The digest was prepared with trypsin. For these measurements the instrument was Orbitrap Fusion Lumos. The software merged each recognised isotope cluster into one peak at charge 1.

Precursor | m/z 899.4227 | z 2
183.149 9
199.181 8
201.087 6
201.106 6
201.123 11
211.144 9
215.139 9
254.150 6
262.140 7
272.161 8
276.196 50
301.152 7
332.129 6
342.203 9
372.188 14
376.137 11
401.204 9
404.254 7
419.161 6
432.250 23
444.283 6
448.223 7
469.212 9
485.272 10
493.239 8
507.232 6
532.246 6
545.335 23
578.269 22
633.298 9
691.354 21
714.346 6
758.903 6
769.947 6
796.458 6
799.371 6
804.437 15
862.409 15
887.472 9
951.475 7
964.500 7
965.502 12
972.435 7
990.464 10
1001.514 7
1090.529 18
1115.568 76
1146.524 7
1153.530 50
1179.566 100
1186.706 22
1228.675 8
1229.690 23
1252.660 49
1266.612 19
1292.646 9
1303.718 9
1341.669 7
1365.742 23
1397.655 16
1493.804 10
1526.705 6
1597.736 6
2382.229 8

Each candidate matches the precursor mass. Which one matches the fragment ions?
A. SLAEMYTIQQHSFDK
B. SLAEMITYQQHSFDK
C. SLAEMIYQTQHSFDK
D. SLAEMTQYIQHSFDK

Pick C, SLAEMIYQTQHSFDK.

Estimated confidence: high
Interpreted peaks: b2 at 201.123; b3-H2O at 254.150; y2 at 262.140; b3 at 272.161; internal-AEM at 332.129; b4 at 401.204; b5 at 532.246; y5 at 633.298; y13^2+ at 799.371; y7 at 862.409; y8 at 990.464; y9 at 1153.530; y10 at 1266.612; y11 at 1397.655; y12 at 1526.705; y13 at 1597.736